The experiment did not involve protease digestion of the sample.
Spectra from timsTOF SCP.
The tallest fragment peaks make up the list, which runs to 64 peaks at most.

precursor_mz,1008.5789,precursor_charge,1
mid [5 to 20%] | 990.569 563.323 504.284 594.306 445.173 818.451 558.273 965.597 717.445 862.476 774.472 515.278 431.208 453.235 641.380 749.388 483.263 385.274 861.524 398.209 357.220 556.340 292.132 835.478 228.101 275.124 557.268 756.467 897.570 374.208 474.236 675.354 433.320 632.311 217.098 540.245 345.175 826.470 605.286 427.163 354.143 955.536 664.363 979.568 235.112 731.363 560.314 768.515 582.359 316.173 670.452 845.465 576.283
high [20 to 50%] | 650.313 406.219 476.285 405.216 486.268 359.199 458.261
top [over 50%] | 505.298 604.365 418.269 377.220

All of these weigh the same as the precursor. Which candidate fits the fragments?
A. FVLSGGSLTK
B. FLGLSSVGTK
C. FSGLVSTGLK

FSGLVSTGLK (C). How many b and y ions match? 4 for A, 2 for B and 12 for C.

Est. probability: 0.99
Assignments: {"b2": 235.11, "b3": 292.13, "int VSTG": 345.18, "int SGLV": 357.22, "int STGL": 359.20, "a4": 377.22, "b4": 405.22, "y4": 418.27, "a5": 476.29, "b5-H2O": 486.27, "b5": 504.28, "y5": 505.30, "y6": 604.37, "y7": 717.45, "b8-H2O": 731.36, "b8": 749.39, "y8-H2O": 756.47, "y8": 774.47, "y9": 861.52, "b9": 862.48, "precursor-H2O": 990.57}